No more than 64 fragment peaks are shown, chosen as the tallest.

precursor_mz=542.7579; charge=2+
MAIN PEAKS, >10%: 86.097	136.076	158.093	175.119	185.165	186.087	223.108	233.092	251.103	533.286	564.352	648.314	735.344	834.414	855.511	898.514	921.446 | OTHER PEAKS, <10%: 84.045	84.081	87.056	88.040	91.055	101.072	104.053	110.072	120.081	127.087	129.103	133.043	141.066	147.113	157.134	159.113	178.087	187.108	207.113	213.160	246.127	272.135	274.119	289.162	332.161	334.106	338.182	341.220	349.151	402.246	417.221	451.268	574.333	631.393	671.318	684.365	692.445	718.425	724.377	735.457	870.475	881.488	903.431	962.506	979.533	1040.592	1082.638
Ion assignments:
ion	m/z
y1	175.119
y2	289.162
y3	402.246
y4	533.286
y5	648.314
y6	735.344
y7	834.414
y8	921.446
b2	251.103
y1-NH3	158.093
y2-NH3	272.135
y8-H2O	903.431
b2-H2O	233.092
b3-H2O	332.161
a2	223.108
SV-CO internal	159.113
SV internal	187.108
SDM internal	334.106
imm L/I	86.097
imm N	87.056
imm D	88.040
imm M	104.053
imm Y	136.076
Putative peptide: YSVSDMINR - firm
Mods: none
Molecular formula: C45H73N13O16S
Calculated monoisotopic mass: 1083.5019 Da
Bonds covered: 8 of 8
Precursor neutral mass: 1083.501 Da

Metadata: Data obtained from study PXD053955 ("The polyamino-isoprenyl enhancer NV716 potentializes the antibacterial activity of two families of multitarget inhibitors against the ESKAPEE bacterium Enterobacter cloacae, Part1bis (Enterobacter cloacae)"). Organism of origin: Enterobacter cloacae. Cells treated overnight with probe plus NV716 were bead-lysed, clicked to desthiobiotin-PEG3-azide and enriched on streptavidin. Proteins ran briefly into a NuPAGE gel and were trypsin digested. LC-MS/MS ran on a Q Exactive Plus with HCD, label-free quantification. Proteins were digested with trypsin. Recorded on Q Exactive Plus. Fragment peaks have been charge-reduced to 1+ wherever their charge could be determined.